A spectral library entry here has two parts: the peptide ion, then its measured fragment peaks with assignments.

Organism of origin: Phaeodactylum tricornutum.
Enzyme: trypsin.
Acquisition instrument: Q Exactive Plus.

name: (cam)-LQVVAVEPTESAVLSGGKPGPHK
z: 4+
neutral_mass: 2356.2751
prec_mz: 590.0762
84.0447 : 154 <imm(E-H2O)>
84.0812 : 151 <imm(K-NH3)>
86.0968 : 999 <imm(L/I)>
87.0556 : 40
88.0394 : 26
89.0713 : 25
98.0601 : 21
101.0710 : 92 <imm(Q)>
102.0551 : 131 <imm(E)>
110.0712 : 98 <imm(H)>
112.0868 : 31
115.0865 : 44
116.0705 : 36
120.0806 : 289
126.0549 : 26
129.0655 : 26
129.1019 : 193 <y1-H2O>
130.0860 : 57 <y1-NH3>
133.0426 : 28
136.0753 : 190
141.1015 : 27
143.0811 : 32
143.1175 : 171 <a1>
147.1124 : 75 <y1>
155.1171 : 23
157.1329 : 39
158.0916 : 37
159.0759 : 35
161.0917 : 43
169.1328 : 42
171.0757 : 126
171.1120 : 71 <b1>
171.1481 : 23
173.1278 : 125
175.1185 : 174
181.0957 : 33
183.1120 : 40
185.0914 : 25
186.1228 : 30
187.1437 : 31
188.1387 : 30
189.0864 : 77
195.1122 : 26
197.1277 : 59
199.0706 : 22
199.1064 : 26
199.1797 : 27
200.1382 : 37
201.1226 : 123
204.1333 : 24
212.1022 : 70
213.0855 : 21
214.1541 : 38
215.1382 : 48
225.1222 : 27
228.1332 : 26
233.1639 : 68
240.1334 : 131 <internal SAV-H2O>
242.1494 : 28
249.1579 : 21
254.1492 : 23
255.1444 : 26
258.1436 : 156 <internal SAV>
259.1416 : 22
261.1582 : 25
265.1175 : 29
268.1278 : 22
270.1439 : 102
272.1683 : 34
276.1657 : 98
299.1702 : 97 <b2>
309.1537 : 22
325.1857 : 27
343.2333 : 83
359.2023 : 66
371.2273 : 52 <internal SAVL>
398.2389 : 68 <b3>
398.7360 : 218
405.2090 : 45
444.2903 : 26
447.2621 : 890
472.2867 : 89
497.3073 : 42 <b4>
534.2477 : 40
535.3062 : 64 <y5>
568.3469 : 34 <b5>
585.3689 : 46
669.3676 : 29
697.3116 : 222
699.4126 : 79
747.3972 : 25
796.4642 : 244 <b7>
810.3958 : 175
864.4645 : 45 <y9>
876.4948 : 23 <b8-NH3>
893.5167 : 410 <b8>
919.4752 : 38
977.5578 : 28 <y10>
980.4990 : 113
1067.5333 : 134
$$$$
Estimated confidence: strong

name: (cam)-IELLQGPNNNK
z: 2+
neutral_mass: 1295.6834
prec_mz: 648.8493
101.0709 : 77 <imm(Q)>
102.0549 : 48 <imm(E)>
110.0712 : 92
120.0803 : 105
127.0859 : 27 <internal GP-CO>
129.0650 : 13
129.1018 : 306 <y1-H2O>
130.0858 : 52 <y1-NH3>
136.0750 : 104
141.0652 : 50
141.1016 : 23
143.1172 : 225 <a1>
147.1121 : 100 <y1>
155.0807 : 31 <internal GP>
157.1328 : 13
158.0917 : 14
159.0758 : 190
159.0894 : 14
167.0922 : 12
169.0958 : 26
169.1328 : 26
171.0755 : 14
171.1121 : 55 <b1>
173.1279 : 14
175.1178 : 91
183.1126 : 11
186.1227 : 13
187.1429 : 25
197.1276 : 134
199.1068 : 12
199.1793 : 38 <internal LL-CO>
200.1391 : 13
201.1221 : 36
204.1331 : 33
212.1019 : 31 <internal PN>
213.0854 : 21
225.1207 : 11
226.1172 : 32
227.1382 : 13
227.1743 : 39 <internal LL>
228.1331 : 14
229.1165 : 11
242.1483 : 63 <internal LQ>
242.1849 : 12
244.0913 : 12
244.1284 : 21 <y2-NH3>
244.1636 : 35
254.1488 : 40
256.1999 : 35
258.1432 : 24
261.1542 : 68 <y2>
269.1223 : 13 <internal GPN>
272.1588 : 542 <a2>
282.1437 : 61 <b2-H2O>
286.1389 : 36
300.1537 : 999 <b2>
326.1419 : 21 <internal PNN>
338.2065 : 33
340.1596 : 28
355.2319 : 32 <internal LLQ>
358.1695 : 27 <y3-NH3>
375.1969 : 50 <y3>
380.1504 : 12
383.1647 : 35 <internal GPNN>
395.2269 : 27 <b3-H2O>
413.2373 : 358 <b3>
463.1547 : 12
467.1830 : 12
477.1721 : 12
481.1666 : 13
489.2361 : 26 <y4>
494.1977 : 24
497.2083 : 25
498.1954 : 13
526.3212 : 25 <b4>
541.2949 : 21
552.2415 : 23
569.2650 : 56 <y5-NH3>
576.3312 : 25
583.3083 : 42
586.2924 : 160 <y5>
608.2538 : 14
609.2527 : 29
625.2935 : 36
626.2878 : 113 <y6-NH3>
643.3116 : 468 <y6>
736.3297 : 14
737.3082 : 52
753.3591 : 82
754.3436 : 271 <y7-NH3>
771.3674 : 135 <y7>
834.4028 : 13
849.4056 : 26
866.4340 : 14
867.4255 : 41 <y8-NH3>
884.4523 : 231 <y8>
980.5118 : 74 <y9-NH3>
997.5378 : 330 <y9>
1108.5643 : 19 <y10-H2O>
1183.5812 : 29
$$$$
Estimated confidence: strong

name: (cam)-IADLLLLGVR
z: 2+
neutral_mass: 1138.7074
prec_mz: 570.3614
84.0445 : 35
84.0809 : 44
86.0966 : 425 <imm(L/I)>
98.0964 : 82
101.0707 : 17
102.0548 : 40
120.0804 : 162
127.0861 : 14
129.1018 : 67
130.0852 : 15
136.0751 : 59
143.1172 : 999 <a1>
147.1122 : 19
158.0917 : 20 <y1-NH3>
169.1326 : 26
173.1276 : 14
175.1181 : 130 <y1>
186.1227 : 46
197.1277 : 34
199.1797 : 21 <internal LL-CO>
201.1227 : 19 <internal DL-CO>
213.0856 : 14
214.1179 : 20
214.1538 : 312 <a2>
215.1379 : 13
227.1742 : 23 <internal LL>
229.1169 : 22 <internal DL>
235.1055 : 13
242.1488 : 87 <b2>
243.1322 : 13
263.1005 : 14
270.1072 : 14
312.1528 : 59
314.1801 : 19 <y3-NH3>
331.2066 : 62 <y3>
342.1998 : 26 <internal DLL>
357.1747 : 167 <b3>
413.2378 : 15 <internal ADLL>
425.2375 : 21
427.2645 : 26 <y4-NH3>
435.2674 : 13
444.2909 : 76 <y4>
470.2586 : 49 <b4>
526.3228 : 11
557.3738 : 124 <y5>
558.3701 : 24
564.3106 : 15
587.3474 : 21
658.3868 : 22
670.4565 : 132 <y6>
693.3534 : 18
758.4448 : 15
783.5405 : 149 <y7>
822.3988 : 19
898.5665 : 362 <y8>
935.4806 : 14
969.6046 : 262 <y9>
$$$$
Estimated confidence: strong

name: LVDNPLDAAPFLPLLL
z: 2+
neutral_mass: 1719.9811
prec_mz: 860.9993
120.0804 : 43 <imm(F)>
183.1486 : 664
185.1641 : 59 <a2>
199.1796 : 47
211.1434 : 999
213.1588 : 51 <b2>
217.1326 : 91
227.1743 : 64 <y2-H2O>
245.1279 : 146
245.1848 : 335 <y2>
296.2313 : 32
316.1638 : 26 <internal APF>
324.2268 : 415 <internal LPL>
325.1859 : 25 <internal NPL>
326.1695 : 143 <internal PLD>
328.1850 : 27 <b3>
329.1442 : 22 <internal VDN>
330.2163 : 24
342.2372 : 19
357.1385 : 18
358.2110 : 147 <internal PFL>
358.2679 : 18 <y3>
371.1916 : 22 <internal LDAA>
397.2072 : 77 <internal PLDA>
409.3160 : 24
414.2364 : 18
423.1825 : 19
429.2459 : 29 <internal APFL>
437.3105 : 40 <y4-H2O>
440.2078 : 60
442.2272 : 51 <b4>
455.3206 : 437 <y4>
455.7371 : 23
468.2448 : 105 <internal PLDAA>
470.2590 : 20
471.2956 : 42 <internal FLPL>
500.2847 : 20
503.7619 : 121
510.2905 : 25
511.2413 : 25
522.2549 : 29 <b5-NH3>
537.2682 : 20
539.2785 : 32 <b5>
540.3559 : 31
555.2359 : 37
563.3036 : 18
565.2574 : 25
568.3394 : 50
570.3630 : 27
577.2952 : 30
581.3276 : 51
582.2795 : 45
607.3411 : 20
609.2544 : 18
626.2751 : 46
635.3381 : 26 <b6-NH3>
639.3828 : 20
652.3682 : 28 <b6>
653.4419 : 20
654.3068 : 21
678.3595 : 19
679.2985 : 18
680.2911 : 36
680.3942 : 27
681.4307 : 45 <internal PFLPLL>
685.3889 : 37
695.3696 : 18
697.3113 : 114
725.3430 : 21
739.3587 : 20
749.3896 : 32
750.3651 : 27 <b7-NH3>
767.3885 : 58 <b7>
777.4093 : 20
779.3521 : 23
792.3954 : 18
793.3890 : 28
795.4202 : 41
796.3782 : 70
799.4344 : 23
810.3972 : 85
812.5282 : 36 <y7>
820.4183 : 47 <b8-H2O>
821.4037 : 44 <b8-NH3>
825.4461 : 35
838.4255 : 108 <b8>
864.4447 : 21
881.4689 : 25 <a9>
891.4524 : 75 <b9-H2O>
892.4397 : 99 <b9-NH3>
909.4638 : 420 <b9>
1006.5137 : 25 <b10>
1054.5148 : 21
1135.5752 : 29 <b11-H2O>
1136.5621 : 35 <b11-NH3>
1153.5842 : 235 <b11>
1195.6323 : 19
1248.6560 : 25 <b12-H2O>
1249.6469 : 34 <b12-NH3>
1266.6669 : 142 <b12>
$$$$
Estimated confidence: very strong